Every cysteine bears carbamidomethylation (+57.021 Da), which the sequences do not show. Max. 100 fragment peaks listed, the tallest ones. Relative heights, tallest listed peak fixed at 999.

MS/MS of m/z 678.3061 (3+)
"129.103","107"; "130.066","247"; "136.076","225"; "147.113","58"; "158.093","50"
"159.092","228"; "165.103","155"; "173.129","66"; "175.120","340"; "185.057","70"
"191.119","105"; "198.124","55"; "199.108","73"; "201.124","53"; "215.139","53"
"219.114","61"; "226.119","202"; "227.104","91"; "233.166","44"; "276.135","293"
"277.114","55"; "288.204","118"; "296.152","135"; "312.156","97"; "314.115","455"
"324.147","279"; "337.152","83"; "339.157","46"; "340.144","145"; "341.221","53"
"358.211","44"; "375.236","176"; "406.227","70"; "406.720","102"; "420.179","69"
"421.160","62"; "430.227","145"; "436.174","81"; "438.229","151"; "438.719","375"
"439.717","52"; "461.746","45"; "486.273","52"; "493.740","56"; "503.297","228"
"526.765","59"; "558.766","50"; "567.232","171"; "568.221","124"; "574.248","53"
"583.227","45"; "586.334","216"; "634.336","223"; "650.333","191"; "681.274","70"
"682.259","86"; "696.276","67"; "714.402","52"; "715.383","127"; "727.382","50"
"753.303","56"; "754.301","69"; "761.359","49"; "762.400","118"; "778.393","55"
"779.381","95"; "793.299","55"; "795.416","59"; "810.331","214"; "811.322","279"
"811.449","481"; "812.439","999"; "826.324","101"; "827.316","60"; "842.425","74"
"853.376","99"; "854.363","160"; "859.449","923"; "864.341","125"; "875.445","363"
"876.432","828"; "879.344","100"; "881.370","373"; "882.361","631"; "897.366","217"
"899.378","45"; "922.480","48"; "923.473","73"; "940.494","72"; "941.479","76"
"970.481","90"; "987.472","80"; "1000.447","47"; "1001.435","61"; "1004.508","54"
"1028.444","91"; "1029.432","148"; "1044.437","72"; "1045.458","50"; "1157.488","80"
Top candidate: HWN[Deamidated]EWGAFQPQ[Deamidated]M[Oxidation]QSLR [0.85]; anything else [0.15]
PTMs: deamidation on N3, deamidation on Q11 and oxidation on M12
Molecular formula: C91H125N25O27S
Theoretical neutral mass: 2031.8897 Da
Precursor mass error: +3.3 ppm
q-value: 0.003
Protein: Beta-crystallin B1 (CRYBB1, P53674)
Location: 215-230
Organism: Homo sapiens
Annotation:
158.09: y1-NH3
159.09: immonium W
175.12: y1
276.14: int. GAF
288.20: y2
296.15: a2
324.15: b2
358.21: y3-NH3
375.24: y3
406.72: y7-CH4SO++
421.16: b3-H2O
438.72: y7++
486.27: y4-NH3
493.74: y8-H2O++
503.30: y4
568.22: b4
586.33: y5-CH4SO
650.33: y5
715.38: y6-CH4SO
754.30: b5
761.36: y6-H2O
779.38: y6
811.32: b6
854.36: a7
864.34: b7-H2O
876.43: y7
882.36: b7
940.49: y8-CH4SO
987.47: y8-NH3
1001.44: a8
1029.43: b8
1157.49: b9

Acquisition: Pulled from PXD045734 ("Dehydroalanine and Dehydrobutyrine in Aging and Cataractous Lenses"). Organism(s): Homo sapiens. The study quantifies dehydroalanine and dehydrobutyrine modifications on human lens proteins as a function of donor age and age-related nuclear cataract. Lenses from donors of different age groups, with or without cataract, were dissected into regions and fractionated by solubility before label-free proteomics. The sample: material: lens fiber cells; extract: urea-insoluble fraction. The proteins were cleaved with trypsin. Mass spectrometer Q Exactive, fragmentation HCD.